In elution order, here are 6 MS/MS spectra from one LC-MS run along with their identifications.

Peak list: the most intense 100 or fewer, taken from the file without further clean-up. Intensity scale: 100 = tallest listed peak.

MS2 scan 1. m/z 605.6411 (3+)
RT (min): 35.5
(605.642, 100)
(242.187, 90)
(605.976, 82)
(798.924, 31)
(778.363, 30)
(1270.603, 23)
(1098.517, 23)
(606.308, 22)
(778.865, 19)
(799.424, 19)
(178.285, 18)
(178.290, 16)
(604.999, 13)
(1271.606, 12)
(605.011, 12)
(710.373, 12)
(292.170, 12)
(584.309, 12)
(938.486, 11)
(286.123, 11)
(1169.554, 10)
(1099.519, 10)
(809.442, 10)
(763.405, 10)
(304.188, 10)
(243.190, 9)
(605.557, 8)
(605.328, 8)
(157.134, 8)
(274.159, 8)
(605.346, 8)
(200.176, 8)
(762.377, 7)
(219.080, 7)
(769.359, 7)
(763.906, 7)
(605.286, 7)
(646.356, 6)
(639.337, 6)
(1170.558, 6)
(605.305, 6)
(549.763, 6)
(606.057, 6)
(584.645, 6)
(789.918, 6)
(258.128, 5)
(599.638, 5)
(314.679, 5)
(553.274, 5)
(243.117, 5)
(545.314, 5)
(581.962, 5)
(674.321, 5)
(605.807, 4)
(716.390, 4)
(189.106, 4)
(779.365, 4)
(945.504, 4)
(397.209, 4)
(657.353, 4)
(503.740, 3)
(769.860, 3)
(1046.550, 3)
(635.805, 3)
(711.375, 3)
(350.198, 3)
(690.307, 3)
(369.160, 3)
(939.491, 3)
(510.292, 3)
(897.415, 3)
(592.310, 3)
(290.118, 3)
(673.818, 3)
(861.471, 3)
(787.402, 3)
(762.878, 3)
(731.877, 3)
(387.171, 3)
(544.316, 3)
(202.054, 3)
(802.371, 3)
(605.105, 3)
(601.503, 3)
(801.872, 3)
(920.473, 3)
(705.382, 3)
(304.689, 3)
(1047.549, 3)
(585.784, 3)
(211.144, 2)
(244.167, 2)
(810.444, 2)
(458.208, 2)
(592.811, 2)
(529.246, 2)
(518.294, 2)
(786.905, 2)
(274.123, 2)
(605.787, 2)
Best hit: AM[Oxidation]AGSVVHTGEIGAGNVTK
Confidence in the match: fairly confident, 90%
Lower-ranked matches: nothing close
PTMs: oxidation on M2; Precursor error: +1.2 ppm; Matched intensity: 38%; Taxon: Escherichia coli
Annotation:
219.080 → b2
290.118 → b3
314.679 → y7-H2O(2+)
518.294 → y5
581.962 → y18(3+)
584.309 → prec-CH4SO(3+)
584.645 → prec-CH4SO(3+) 13C
592.310 → y12(2+)
592.811 → y12(2+) 13C
599.638 → prec-H2O(3+)
605.642 → prec(3+)
605.976 → prec(3+) 13C
606.308 → prec(3+) 13C2
646.356 → y7
763.405 → y16(2+)
763.906 → y16(2+) 13C
789.918 → y17-H2O(2+)
798.924 → y17(2+)
799.424 → y17(2+) 13C
945.504 → y10
1046.550 → y11
1047.549 → y11 13C
1169.554 → b12
1170.558 → b12 13C

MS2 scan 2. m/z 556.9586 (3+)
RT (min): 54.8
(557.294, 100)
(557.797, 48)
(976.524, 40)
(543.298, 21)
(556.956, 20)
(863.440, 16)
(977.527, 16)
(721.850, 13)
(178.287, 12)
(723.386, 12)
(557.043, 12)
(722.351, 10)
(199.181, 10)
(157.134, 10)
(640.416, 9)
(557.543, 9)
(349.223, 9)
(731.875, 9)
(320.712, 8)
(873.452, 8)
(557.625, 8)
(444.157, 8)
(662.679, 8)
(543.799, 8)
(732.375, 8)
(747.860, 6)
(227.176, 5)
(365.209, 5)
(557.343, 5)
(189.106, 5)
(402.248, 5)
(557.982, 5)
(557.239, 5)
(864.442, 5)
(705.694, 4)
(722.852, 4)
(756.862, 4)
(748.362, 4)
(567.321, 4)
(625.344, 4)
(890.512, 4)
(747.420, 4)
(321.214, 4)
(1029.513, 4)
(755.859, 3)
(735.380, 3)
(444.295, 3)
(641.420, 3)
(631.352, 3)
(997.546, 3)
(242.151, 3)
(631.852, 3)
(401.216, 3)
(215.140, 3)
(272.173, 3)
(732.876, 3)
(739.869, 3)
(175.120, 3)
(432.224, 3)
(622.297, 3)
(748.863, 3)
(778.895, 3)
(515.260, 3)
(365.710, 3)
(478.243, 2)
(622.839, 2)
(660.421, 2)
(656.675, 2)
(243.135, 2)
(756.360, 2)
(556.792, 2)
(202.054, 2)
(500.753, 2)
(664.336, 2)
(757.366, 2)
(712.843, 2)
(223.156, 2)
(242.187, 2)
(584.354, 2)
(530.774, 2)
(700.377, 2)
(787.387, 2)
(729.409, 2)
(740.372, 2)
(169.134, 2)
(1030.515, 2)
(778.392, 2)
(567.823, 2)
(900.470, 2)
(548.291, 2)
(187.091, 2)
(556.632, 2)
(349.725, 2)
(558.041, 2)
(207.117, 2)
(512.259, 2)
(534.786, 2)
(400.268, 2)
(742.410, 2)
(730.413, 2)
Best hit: LLDSDGATSAILEAHR
Confidence in the match: fairly confident, 90%
Lower-ranked matches: nothing close
PTMs: none; Precursor error: +3.7 ppm; Matched intensity: 13%; Taxon: Escherichia coli
Annotation:
175.120 → y1
199.181 → a2
227.176 → b2
512.259 → y4
556.956 → prec(3+)
625.344 → y5
664.336 → y13(2+)
712.843 → y14-H2O(2+)
721.850 → y14(2+)
722.351 → y14(2+) 13C
722.852 → y14(2+) 13C2
778.392 → y15(2+)
778.895 → y15(2+) 13C
997.546 → y9
Likely co-fragmented peptide: ILKSDDDLEPVVIGR [z=3] - y4 444.295, y6 640.416, b7 787.387, b8 900.470, b9 1029.513

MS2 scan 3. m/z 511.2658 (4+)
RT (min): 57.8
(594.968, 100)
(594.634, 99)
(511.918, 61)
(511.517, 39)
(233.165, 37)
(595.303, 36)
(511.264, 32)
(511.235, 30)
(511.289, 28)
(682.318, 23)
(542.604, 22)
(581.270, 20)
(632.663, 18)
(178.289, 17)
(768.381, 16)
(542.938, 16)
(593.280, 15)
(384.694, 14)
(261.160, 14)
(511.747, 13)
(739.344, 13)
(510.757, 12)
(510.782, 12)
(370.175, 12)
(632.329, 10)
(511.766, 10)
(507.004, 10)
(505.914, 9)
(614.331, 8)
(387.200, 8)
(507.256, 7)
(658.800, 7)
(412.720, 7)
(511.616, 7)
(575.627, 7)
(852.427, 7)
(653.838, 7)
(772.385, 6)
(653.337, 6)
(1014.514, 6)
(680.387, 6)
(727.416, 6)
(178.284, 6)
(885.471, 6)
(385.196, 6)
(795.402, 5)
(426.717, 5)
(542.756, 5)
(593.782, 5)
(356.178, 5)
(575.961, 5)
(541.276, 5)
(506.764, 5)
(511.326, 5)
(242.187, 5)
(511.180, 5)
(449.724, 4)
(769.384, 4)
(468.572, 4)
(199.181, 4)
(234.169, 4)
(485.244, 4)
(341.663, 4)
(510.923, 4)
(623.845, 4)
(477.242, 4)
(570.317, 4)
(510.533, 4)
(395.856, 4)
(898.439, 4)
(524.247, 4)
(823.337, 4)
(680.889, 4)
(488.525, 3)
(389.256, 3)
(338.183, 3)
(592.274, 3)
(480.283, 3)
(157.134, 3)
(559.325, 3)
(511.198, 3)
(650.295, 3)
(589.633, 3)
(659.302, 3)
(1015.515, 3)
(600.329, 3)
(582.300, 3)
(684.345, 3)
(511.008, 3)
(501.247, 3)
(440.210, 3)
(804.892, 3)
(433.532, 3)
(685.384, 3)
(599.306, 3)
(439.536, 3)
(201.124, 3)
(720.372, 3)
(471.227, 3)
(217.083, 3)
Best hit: FLGVGEKTEALEPFHPDR
Confidence in the match: confident, 99%
Lower-ranked matches: nothing close
PTMs: none; Precursor error: +3.5 ppm; Matched intensity: 55%; Taxon: Escherichia coli
Annotation:
233.165 → a2
234.169 → a2 13C
261.160 → b2
370.175 → y3-NH3
384.694 → y6(2+)
385.196 → y6(2+) 13C
387.200 → y3
440.210 → y7-H2O(2+)
506.764 → prec-H2O(4+)
507.004 → prec-NH3(4+)
507.256 → prec-NH3(4+) 13C
511.235 → EPFH internal
511.264 → prec(4+)
511.517 → prec(4+) 13C
511.766 → prec(4+) 13C2
541.276 → y9(2+)
542.604 → y14(3+)
542.938 → y14(3+) 13C
575.627 → y15(3+)
575.961 → y15(3+) 13C
594.634 → y16(3+)
594.968 → y16(3+) 13C
595.303 → y16(3+) 13C2
632.329 → y17(3+)
632.663 → y17(3+) 13C
720.372 → y12(2+)
768.381 → y6
769.384 → y6 13C
804.892 → y14-NH3(2+)

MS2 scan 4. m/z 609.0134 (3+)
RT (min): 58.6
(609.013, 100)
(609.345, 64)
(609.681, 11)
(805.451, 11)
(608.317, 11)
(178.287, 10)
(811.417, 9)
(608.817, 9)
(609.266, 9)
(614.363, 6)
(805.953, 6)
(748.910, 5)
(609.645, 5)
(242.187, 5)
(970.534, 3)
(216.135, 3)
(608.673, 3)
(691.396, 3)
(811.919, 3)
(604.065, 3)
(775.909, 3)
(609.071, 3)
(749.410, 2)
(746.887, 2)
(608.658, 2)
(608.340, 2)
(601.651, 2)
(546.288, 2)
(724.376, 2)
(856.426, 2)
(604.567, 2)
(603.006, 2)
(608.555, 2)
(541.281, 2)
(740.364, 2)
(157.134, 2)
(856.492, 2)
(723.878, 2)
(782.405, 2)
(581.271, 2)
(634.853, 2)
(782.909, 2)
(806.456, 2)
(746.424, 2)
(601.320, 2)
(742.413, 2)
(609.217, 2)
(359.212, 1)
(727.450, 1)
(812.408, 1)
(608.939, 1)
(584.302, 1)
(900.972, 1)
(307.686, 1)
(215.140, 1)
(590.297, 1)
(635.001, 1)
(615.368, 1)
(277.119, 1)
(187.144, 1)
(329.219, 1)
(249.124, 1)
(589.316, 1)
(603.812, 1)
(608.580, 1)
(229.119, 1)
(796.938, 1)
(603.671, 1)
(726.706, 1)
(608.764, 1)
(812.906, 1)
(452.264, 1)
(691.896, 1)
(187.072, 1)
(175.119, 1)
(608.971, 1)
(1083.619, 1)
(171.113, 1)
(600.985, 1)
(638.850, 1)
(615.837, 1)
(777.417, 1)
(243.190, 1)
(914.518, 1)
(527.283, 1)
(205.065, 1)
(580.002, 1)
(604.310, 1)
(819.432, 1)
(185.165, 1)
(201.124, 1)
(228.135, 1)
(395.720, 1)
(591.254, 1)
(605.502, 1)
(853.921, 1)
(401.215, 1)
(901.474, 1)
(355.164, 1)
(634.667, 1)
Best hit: SKLDLNALNELPKVDR
Confidence in the match: confident, 99%
Lower-ranked matches: nothing close
PTMs: none; Precursor error: +4.3 ppm; Matched intensity: 41%; Taxon: Escherichia coli
Annotation:
175.119 → y1
216.135 → b2
307.686 → y5(2+)
329.219 → b3
541.281 → b10-NH3(2+)
580.002 → y15(3+)
603.006 → prec-H2O(3+)
609.013 → prec(3+)
614.363 → y5
615.368 → y5 13C
634.853 → y11(2+)
691.396 → y12(2+)
691.896 → y12(2+) 13C
727.450 → y6
742.413 → b7
748.910 → y13(2+)
749.410 → y13(2+) 13C
796.938 → y14-NH3(2+)
805.451 → y14(2+)
805.953 → y14(2+) 13C
806.456 → y14(2+) 13C2
856.492 → y7
970.534 → y8
1083.619 → y9

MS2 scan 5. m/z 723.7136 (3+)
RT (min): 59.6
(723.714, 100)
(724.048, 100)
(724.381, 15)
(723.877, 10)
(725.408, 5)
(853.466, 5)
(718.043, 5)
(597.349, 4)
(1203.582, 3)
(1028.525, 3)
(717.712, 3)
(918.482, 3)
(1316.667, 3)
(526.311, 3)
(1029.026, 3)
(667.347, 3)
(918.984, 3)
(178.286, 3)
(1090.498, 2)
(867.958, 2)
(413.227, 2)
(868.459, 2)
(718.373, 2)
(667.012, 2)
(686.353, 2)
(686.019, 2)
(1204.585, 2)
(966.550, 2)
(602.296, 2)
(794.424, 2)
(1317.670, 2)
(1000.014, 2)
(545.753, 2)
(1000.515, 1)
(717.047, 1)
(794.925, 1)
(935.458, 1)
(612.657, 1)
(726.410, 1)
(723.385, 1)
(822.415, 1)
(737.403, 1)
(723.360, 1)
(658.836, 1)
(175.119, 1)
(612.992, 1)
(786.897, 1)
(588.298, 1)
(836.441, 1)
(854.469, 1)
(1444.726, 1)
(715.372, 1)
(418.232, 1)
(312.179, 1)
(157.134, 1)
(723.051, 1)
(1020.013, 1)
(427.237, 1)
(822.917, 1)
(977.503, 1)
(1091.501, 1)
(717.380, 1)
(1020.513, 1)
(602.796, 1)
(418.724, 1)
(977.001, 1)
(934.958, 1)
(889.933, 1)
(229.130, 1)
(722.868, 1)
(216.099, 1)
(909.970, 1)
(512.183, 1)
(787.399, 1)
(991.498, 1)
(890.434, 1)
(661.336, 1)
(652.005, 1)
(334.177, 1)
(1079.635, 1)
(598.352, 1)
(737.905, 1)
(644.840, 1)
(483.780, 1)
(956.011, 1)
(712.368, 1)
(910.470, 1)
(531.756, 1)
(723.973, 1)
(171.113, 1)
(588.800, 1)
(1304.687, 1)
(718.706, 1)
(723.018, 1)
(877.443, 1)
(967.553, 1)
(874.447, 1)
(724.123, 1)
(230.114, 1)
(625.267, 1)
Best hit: LGYTFNHQELLQQALTHR
Confidence in the match: confident, 99%
Lower-ranked matches: nothing close
PTMs: none; Precursor error: +2.9 ppm; Matched intensity: 89%; Taxon: Escherichia coli
Annotation:
171.113 → b2
175.119 → y1
312.179 → y2
334.177 → b3
413.227 → y3
418.232 → y7-H2O(2+)
418.724 → y7-NH3(2+)
427.237 → y7(2+)
483.780 → y8(2+)
526.311 → y4
545.753 → b9(2+)
597.349 → y5
598.352 → y5 13C
602.296 → b10(2+)
602.796 → b10(2+) 13C
612.657 → y15(3+)
612.992 → y15(3+) 13C
658.836 → b11(2+)
667.012 → y16(3+)
667.347 → y16(3+) 13C
686.019 → y17(3+)
686.353 → y17(3+) 13C
717.712 → prec-H2O(3+)
718.043 → prec-NH3(3+)
718.373 → prec-NH3(3+) 13C
718.706 → prec-NH3(3+) 13C2
723.714 → prec(3+)
724.048 → prec(3+) 13C
724.381 → prec(3+) 13C2
725.408 → y6
726.410 → y6 13C
737.403 → y12(2+)
737.905 → y12(2+) 13C
786.897 → b13(2+)
787.399 → b13(2+) 13C
794.424 → y13(2+)
794.925 → y13(2+) 13C
822.415 → b14(2+)
822.917 → b14(2+) 13C
836.441 → y7-NH3
853.466 → y7
854.469 → y7 13C
867.958 → y14(2+)
868.459 → y14(2+) 13C
909.970 → y15-NH3(2+)
910.470 → y15-NH3(2+) 13C
918.482 → y15(2+)
918.984 → y15(2+) 13C
966.550 → y8
967.553 → y8 13C
991.498 → y16-NH3(2+)
1000.014 → y16(2+)
1000.515 → y16(2+) 13C
1020.013 → y17-NH3(2+)
1020.513 → y17-NH3(2+) 13C
1028.525 → y17(2+)
1029.026 → y17(2+) 13C
1079.635 → y9
1090.498 → b9
1091.501 → b9 13C
1203.582 → b10
1204.585 → b10 13C
1316.667 → b11
1317.670 → b11 13C
1444.726 → b12

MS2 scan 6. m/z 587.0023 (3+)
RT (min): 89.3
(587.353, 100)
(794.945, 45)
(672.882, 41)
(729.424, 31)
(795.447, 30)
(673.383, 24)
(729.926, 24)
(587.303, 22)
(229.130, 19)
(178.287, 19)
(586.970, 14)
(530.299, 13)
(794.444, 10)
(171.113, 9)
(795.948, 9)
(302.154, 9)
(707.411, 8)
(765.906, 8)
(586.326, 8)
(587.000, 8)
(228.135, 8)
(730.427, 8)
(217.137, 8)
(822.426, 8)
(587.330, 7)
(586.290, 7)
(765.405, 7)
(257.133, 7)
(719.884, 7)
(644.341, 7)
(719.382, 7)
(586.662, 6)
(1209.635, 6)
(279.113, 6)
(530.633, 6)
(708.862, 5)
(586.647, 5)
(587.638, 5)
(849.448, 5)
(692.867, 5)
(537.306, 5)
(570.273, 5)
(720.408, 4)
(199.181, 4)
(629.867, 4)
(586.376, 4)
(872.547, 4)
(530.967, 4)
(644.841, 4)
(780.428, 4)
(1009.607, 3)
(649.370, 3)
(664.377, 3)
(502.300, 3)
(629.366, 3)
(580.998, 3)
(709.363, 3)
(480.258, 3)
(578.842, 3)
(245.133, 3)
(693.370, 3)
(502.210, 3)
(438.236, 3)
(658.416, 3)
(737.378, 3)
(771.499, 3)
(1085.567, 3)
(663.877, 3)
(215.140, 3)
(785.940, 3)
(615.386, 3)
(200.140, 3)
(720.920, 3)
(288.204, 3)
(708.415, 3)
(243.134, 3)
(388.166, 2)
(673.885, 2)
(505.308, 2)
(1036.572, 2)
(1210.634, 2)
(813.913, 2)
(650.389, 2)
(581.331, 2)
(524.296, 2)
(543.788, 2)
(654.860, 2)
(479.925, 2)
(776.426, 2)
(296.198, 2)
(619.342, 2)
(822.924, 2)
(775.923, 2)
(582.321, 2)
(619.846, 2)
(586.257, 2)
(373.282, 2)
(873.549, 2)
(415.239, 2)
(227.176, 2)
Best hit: GLMISTFHTLGLDIIK
Confidence in the match: confident, 99%
Lower-ranked matches: nothing close
PTMs: none; Precursor error: +5.7 ppm; Matched intensity: 42%; Taxon: Escherichia coli
Annotation:
171.113 → b2
302.154 → b3
373.282 → y3
415.239 → b4
505.308 → y9(2+)
530.299 → y14(3+)
530.633 → y14(3+) 13C
530.967 → y14(3+) 13C2
578.842 → y10(2+)
580.998 → prec-H2O(3+)
581.331 → prec-H2O(3+) 13C
587.000 → prec(3+)
587.330 → prec(3+) 13C
629.366 → y11(2+)
629.867 → y11(2+) 13C
658.416 → y6
663.877 → y12-H2O(2+)
664.377 → y12-H2O(2+) 13C
672.882 → y12(2+)
673.383 → y12(2+) 13C
673.885 → y12(2+) 13C2
729.424 → y13(2+)
729.926 → y13(2+) 13C
730.427 → y13(2+) 13C2
771.499 → y7
785.940 → y14-H2O(2+)
794.945 → y14(2+)
795.447 → y14(2+) 13C
795.948 → y14(2+) 13C2
872.547 → y8
873.549 → y8 13C
1009.607 → y9

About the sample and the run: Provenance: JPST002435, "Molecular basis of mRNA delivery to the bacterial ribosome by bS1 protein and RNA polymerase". Species: Escherichia coli. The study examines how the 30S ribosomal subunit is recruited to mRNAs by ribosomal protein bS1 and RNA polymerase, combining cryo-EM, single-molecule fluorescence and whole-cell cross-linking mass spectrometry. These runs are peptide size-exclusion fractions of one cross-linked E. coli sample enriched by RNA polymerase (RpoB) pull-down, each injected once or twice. Whole-cell cross-linking of E. coli, RpoB pull-down, digestion, peptide size-exclusion chromatography fractionation; LC-MS/MS on Orbitrap Fusion Lumos. The sample: fraction: peptide SEC fraction 9. Protein digestion was performed with trypsin. Instrument: Orbitrap Fusion Lumos; fragmentation: HCD.